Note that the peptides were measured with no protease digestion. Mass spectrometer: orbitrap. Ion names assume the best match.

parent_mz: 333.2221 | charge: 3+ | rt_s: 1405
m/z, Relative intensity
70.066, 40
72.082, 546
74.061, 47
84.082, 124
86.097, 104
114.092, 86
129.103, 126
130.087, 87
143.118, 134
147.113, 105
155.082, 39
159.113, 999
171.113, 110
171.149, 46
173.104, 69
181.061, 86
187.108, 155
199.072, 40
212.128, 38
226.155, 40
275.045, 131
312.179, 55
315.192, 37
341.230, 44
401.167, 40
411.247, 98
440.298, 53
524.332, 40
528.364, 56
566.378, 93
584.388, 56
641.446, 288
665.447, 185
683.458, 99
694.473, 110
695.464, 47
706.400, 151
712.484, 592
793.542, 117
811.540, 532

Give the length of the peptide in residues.
Residue count: 9.

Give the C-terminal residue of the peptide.
K, that is, lysine.

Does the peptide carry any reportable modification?
No, nothing to report.

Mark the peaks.
147.113 -> y1 +K | 74.061 -> y1++ | 528.364 -> y4 +RPK | 641.446 -> y5 +I | 712.484 -> y6 +A | 187.108 -> b2 +SV | 129.103 -> y1-H2O | 130.087 -> y1-NH3 | 695.464 -> y6-NH3 | 159.113 -> a2 | 143.118 -> int. VA-CO | 171.113 -> int. VA | 226.155 -> int. PK | 341.230 -> int. AIR | 440.298 -> int. VAIR | 70.066 -> imm. P | 72.082 -> imm. V | 84.082 -> imm. K-NH3 | 86.097 -> imm. L/I

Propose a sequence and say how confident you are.
SVVAIRPKK - confident

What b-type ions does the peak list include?
b2.

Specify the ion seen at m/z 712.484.
The peak at m/z 712.484 is the ion y6, which here means the last 6 residues (AIRPKK), charge 1+.